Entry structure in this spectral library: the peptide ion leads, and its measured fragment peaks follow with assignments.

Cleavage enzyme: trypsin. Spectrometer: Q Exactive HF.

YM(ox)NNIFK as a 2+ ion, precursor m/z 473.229
  (120.081, 216) (imm(F))
  (129.102, 184) (y1-H2O)
  (130.086, 125) (y1-NH3)
  (136.076, 1000) (imm(Y))
  (147.044, 69)
  (147.113, 203) (y1)
  (200.140, 20) (NI-CO internal)
  (219.112, 62)
  (228.134, 25) (NI internal)
  (229.093, 29) (NN internal)
  (230.080, 310)
  (247.109, 54) (b2-CH4SO)
  (263.069, 18)
  (276.172, 19) (y2-H2O)
  (294.181, 192) (y2)
  (311.104, 51) (b2)
  (315.165, 17)
  (343.160, 53)
  (360.189, 26)
  (377.114, 33)
  (407.264, 23) (y3)
  (426.136, 20)
  (441.721, 53)
  (462.203, 28)
  (476.177, 19)
  (490.199, 40)
  (512.179, 15)
  (521.309, 37) (y4)
  (540.179, 44)
  (589.264, 45)
  (625.270, 21)
  (635.355, 31) (y5)
  (636.337, 127)
  (653.266, 26)
  (692.348, 24)
  (718.384, 21) (y6-CH4SO)
  (719.373, 166)
  (747.370, 18)
  (782.379, 34) (y6)
  (783.369, 141)
Posterior probability: 0.99

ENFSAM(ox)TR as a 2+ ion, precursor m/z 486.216
  (120.081, 1000) (imm(F))
  (129.102, 403)
  (130.086, 78)
  (136.076, 94)
  (147.112, 79)
  (157.135, 59)
  (175.118, 250) (y1)
  (181.061, 63)
  (199.072, 118)
  (207.112, 83)
  (209.057, 75)
  (216.098, 76) (a2)
  (226.083, 245) (b2-H2O)
  (226.117, 46)
  (244.092, 171) (b2)
  (276.167, 110) (y2)
  (304.864, 49)
  (328.130, 132)
  (359.203, 84) (y3-CH4SO)
  (415.165, 56)
  (423.203, 137) (y3)
  (430.240, 290) (y4-CH4SO)
  (432.222, 75)
  (442.277, 70)
  (458.273, 316)
  (459.271, 56)
  (468.289, 71)
  (490.261, 50)
  (494.239, 327) (y4)
  (517.273, 459) (y5-CH4SO)
  (574.291, 71)
  (581.273, 427) (y5)
  (664.339, 225) (y6-CH4SO)
  (728.336, 230) (y6)
  (778.382, 97) (y7-CH4SO)
Posterior probability: 0.99

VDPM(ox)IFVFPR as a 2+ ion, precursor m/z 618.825
  (120.081, 541) (imm(F))
  (129.102, 503)
  (130.087, 104)
  (136.076, 622)
  (147.113, 129)
  (153.102, 243)
  (171.076, 156)
  (173.129, 283)
  (175.120, 217) (y1)
  (181.097, 245)
  (185.165, 221)
  (187.108, 93) (a2)
  (187.145, 180)
  (197.129, 101)
  (201.123, 219)
  (215.101, 95) (b2)
  (217.081, 159)
  (223.108, 105)
  (223.155, 172)
  (242.113, 113)
  (245.096, 769) (PM(ox) internal)
  (251.150, 125)
  (255.146, 214) (y2-NH3)
  (272.172, 169) (y2)
  (312.178, 223)
  (358.179, 192) (PM(ox)I internal)
  (419.242, 267) (y3)
  (463.246, 119) (y7++)
  (479.781, 263) (y8-CH4SO++)
  (480.283, 284) (y8-CH4SO++ M+1)
  (511.778, 792) (y8++)
  (518.306, 304) (y4)
  (665.377, 1000) (y5)
  (778.461, 981) (y6)
  (847.445, 175)
  (861.498, 309) (y7-CH4SO)
  (925.490, 175) (y7)
  (958.563, 167)
  (984.489, 158)
  (1022.557, 152) (y8)
Posterior probability: 0.99

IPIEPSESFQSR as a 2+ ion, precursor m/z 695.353
  (120.081, 110) (imm(F))
  (129.102, 265)
  (136.075, 140)
  (154.050, 51)
  (155.081, 49)
  (175.119, 126) (y1)
  (183.149, 491) (a2)
  (211.144, 448) (b2)
  (215.139, 33) (IE-CO internal)
  (235.077, 41)
  (243.134, 38) (IE internal)
  (263.103, 36)
  (291.179, 36)
  (324.230, 35) (b3)
  (340.186, 310) (PIE internal)
  (373.255, 45)
  (444.296, 116)
  (453.272, 93) (b4)
  (469.225, 79) (y8++)
  (581.352, 53)
  (624.315, 87) (y5)
  (638.811, 156) (y11++)
  (649.325, 34)
  (662.310, 35)
  (663.835, 52)
  (664.325, 46)
  (686.840, 36) (prec-NH3++)
  (724.368, 34)
  (840.385, 75) (y7)
  (862.429, 62)
  (933.457, 55)
  (937.437, 1000) (y8)
  (990.485, 46)
  (1048.474, 49) (y9-H2O)
  (1066.480, 343) (y9)
  (1169.560, 56)
  (1170.567, 60)
  (1179.560, 220) (y10)
  (1181.577, 44)
  (1276.620, 70) (y11)
Posterior probability: 0.99

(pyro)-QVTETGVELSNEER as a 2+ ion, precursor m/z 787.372
  (120.081, 158)
  (129.102, 276)
  (132.077, 523)
  (133.044, 161)
  (136.076, 1000)
  (175.119, 620) (y1)
  (183.114, 148) (a2)
  (213.087, 204)
  (231.099, 190)
  (275.081, 457)
  (289.098, 140)
  (294.147, 165) (b3-H2O)
  (304.161, 169) (y2)
  (312.156, 241) (b3)
  (335.147, 135)
  (347.136, 197)
  (416.684, 134)
  (438.142, 213)
  (463.210, 197)
  (559.673, 132)
  (581.256, 318) (b6-H2O)
  (623.240, 759)
  (625.236, 222)
  (634.284, 431) (y5)
  (722.304, 590)
  (724.302, 411)
  (747.359, 534) (y6)
  (748.371, 235)
  (755.398, 478)
  (755.886, 381)
  (760.365, 156)
  (833.344, 235)
  (850.367, 555)
  (876.411, 791) (y7)
  (963.444, 197)
  (964.463, 189)
  (975.479, 186) (y8)
  (1032.495, 729) (y9)
  (1034.491, 152)
  (1133.538, 306) (y10)
Posterior probability: 0.99